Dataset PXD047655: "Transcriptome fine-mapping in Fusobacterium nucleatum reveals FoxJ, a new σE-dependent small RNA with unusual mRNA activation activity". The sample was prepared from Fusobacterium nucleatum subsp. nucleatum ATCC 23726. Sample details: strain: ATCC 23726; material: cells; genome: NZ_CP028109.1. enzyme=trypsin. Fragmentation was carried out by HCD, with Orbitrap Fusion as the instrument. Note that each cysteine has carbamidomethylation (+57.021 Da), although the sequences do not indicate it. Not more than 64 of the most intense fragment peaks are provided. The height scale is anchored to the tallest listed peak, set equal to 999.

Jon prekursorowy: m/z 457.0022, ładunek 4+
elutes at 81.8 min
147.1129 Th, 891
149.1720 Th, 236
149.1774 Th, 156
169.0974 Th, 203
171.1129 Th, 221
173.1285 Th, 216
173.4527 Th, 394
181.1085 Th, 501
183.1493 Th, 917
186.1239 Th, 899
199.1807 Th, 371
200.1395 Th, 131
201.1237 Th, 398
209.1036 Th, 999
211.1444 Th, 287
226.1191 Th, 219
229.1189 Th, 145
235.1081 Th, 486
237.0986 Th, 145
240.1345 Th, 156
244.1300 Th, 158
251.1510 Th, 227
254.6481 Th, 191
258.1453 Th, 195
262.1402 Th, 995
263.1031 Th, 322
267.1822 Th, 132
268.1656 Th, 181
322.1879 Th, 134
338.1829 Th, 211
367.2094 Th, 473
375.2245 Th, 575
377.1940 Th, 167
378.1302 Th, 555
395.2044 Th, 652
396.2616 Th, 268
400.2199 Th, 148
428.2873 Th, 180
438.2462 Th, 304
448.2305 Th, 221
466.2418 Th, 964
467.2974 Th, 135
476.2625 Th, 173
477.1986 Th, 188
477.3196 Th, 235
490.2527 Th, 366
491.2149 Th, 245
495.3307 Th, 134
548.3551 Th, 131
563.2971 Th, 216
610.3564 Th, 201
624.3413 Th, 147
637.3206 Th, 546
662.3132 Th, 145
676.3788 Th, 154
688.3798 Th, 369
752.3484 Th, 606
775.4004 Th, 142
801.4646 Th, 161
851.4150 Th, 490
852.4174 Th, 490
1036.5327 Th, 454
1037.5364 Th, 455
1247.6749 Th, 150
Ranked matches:
1) LGSIHAPIGKVDFDLDK, firm
Modifications: none
Calculated mass: 1823.9781 Da
Precursor error: +0.8 ppm
Explained intensity: 46%
Bond coverage: 12 of 16
Protein match: Large ribosomal subunit protein uL1 (rplA, Q8RHI3)
Order not shown by the fragments: L1-G2, I4-H5, A6-P7, G9-K10
Assigned peaks:
262.1402  y2
147.1129  y1
395.2044  internal GSIH
752.3484  y6
375.2245  y3
378.1302  internal DFD
637.3206  y5
851.4150  y7
852.4174  y7 13C
1037.5364  y9 13C
1036.5327  y9
490.2527  y4
396.2616  internal PIGK
491.2149  internal DFDL
171.1129  b2
338.1829  internal SIH
610.3564  internal PIGKVD
258.1453  b3
254.6481  b5++
477.1986  internal VDFD
268.1656  internal PIG
244.1300  y2-H2O
240.1345  b3-H2O
676.3788  b7
400.2199  internal GKVD
495.3307  internal PIGKV
322.1879  internal IHA